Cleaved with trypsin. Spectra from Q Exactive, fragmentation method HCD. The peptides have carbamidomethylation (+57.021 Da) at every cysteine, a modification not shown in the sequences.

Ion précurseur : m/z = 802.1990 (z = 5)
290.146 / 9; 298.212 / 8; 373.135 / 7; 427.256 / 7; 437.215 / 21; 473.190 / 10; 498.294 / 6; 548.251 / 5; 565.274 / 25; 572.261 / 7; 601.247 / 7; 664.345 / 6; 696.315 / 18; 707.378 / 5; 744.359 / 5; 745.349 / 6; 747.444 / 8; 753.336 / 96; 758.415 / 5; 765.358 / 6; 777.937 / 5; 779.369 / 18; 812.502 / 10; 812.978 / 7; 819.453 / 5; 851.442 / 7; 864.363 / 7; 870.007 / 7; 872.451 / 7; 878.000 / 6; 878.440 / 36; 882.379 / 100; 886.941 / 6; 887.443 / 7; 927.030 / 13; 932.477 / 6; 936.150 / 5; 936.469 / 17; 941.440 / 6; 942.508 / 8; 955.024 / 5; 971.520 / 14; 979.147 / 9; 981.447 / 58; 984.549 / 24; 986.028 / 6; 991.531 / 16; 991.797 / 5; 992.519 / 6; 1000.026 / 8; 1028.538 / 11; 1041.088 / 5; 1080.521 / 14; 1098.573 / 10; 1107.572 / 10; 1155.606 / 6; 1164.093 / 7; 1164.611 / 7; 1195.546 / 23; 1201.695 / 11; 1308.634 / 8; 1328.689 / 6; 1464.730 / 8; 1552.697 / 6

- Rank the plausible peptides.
  LIAEAMDKVGKEGVITVEDGTGLQDELDVVEGMQFDR
Assignment confidence: 0.99

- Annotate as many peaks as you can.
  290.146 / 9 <y2>; 298.212 / 8 <b3>; 373.135 / 7 <internal QDE>; 427.256 / 7 <b4>; 437.215 / 21 <y3>; 473.190 / 10 <internal DELD>; 498.294 / 6 <b5>; 548.251 / 5 <y4-NH3>; 565.274 / 25 <y4>; 572.261 / 7 <?>; 601.247 / 7 <?>; 664.345 / 6 <?>; 696.315 / 18 <y5>; 707.378 / 5 <?>; 744.359 / 5 <b7>; 745.349 / 6 <?>; 747.444 / 8 <?>; 753.336 / 96 <y6>; 758.415 / 5 <?>; 765.358 / 6 <?>; 777.937 / 5 <b15^2>; 779.369 / 18 <?>; 812.502 / 10 <?>; 812.978 / 7 <?>; 819.453 / 5 <b16-H2O^2>; 851.442 / 7 <?>; 864.363 / 7 <y7-H2O>; 870.007 / 7 <?>; 872.451 / 7 <b8>; 878.000 / 6 <b17^2>; 878.440 / 36 <?>; 882.379 / 100 <y7>; 886.941 / 6 <?>; 887.443 / 7 <?>; 927.030 / 13 <?>; 932.477 / 6 <?>; 936.150 / 5 <?>; 936.469 / 17 <?>; 941.440 / 6 <?>; 942.508 / 8 <b18^2>; 955.024 / 5 <?>; 971.520 / 14 <b9>; 979.147 / 9 <?>; 981.447 / 58 <y8>; 984.549 / 24 <?>; 986.028 / 6 <?>; 991.531 / 16 <?>; 991.797 / 5 <?>; 992.519 / 6 <?>; 1000.026 / 8 <b19^2>; 1028.538 / 11 <b10>; 1041.088 / 5 <?>; 1080.521 / 14 <y9>; 1098.573 / 10 <b22-H2O^2>; 1107.572 / 10 <b22^2>; 1155.606 / 6 <b23-NH3^2>; 1164.093 / 7 <?>; 1164.611 / 7 <?>; 1195.546 / 23 <y10>; 1201.695 / 11 <?>; 1308.634 / 8 <y11>; 1328.689 / 6 <?>; 1464.730 / 8 <?>; 1552.697 / 6 <y13>

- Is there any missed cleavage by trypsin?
  Cleavage was missed after K8 and K11, for a total of 2.

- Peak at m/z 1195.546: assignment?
  Peak at m/z 1195.546, assigned y10: the last 10 residues (DVVEGMQFDR), charge 1+.

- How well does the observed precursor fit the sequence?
  Compared with the calculated m/z (802.1983), the error amounts to +0.9 ppm.